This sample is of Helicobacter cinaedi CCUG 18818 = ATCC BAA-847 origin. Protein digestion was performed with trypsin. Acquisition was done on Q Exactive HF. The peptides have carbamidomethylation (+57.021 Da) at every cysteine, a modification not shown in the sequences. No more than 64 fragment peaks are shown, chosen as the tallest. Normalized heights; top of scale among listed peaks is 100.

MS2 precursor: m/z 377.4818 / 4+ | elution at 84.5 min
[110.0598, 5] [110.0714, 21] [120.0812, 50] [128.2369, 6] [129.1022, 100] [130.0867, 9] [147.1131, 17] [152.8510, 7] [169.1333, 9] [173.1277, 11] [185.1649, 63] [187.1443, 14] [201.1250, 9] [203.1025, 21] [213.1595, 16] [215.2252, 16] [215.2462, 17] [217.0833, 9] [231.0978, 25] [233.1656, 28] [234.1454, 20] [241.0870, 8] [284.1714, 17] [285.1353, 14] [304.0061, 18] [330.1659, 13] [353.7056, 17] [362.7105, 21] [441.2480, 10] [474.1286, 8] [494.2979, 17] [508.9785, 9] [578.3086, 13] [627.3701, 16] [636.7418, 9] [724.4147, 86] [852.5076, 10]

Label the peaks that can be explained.
147.11,y1
284.17,y2
724.41,y6
362.71,y6^2
852.51,y7
213.16,b2
129.10,y1-H2O
130.09,y1-NH3
185.16,a2
217.08,internal TD
285.14,internal FH
330.17,internal LTD
441.25,internal PPVF
578.31,internal PPVFH
110.07,imm H
120.08,imm F

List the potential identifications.
IVLTDIKPPVFHK (99%)

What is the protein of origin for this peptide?
HAD superfamily hydrolase (HCBAA847_1292, A0AAI8MMN8), residues 82 to 94.

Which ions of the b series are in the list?
b2.

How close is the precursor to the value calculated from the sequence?
Compared with the calculated m/z (377.4815), the error amounts to +0.7 ppm.

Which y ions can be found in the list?
y1, y2, y6 and y7.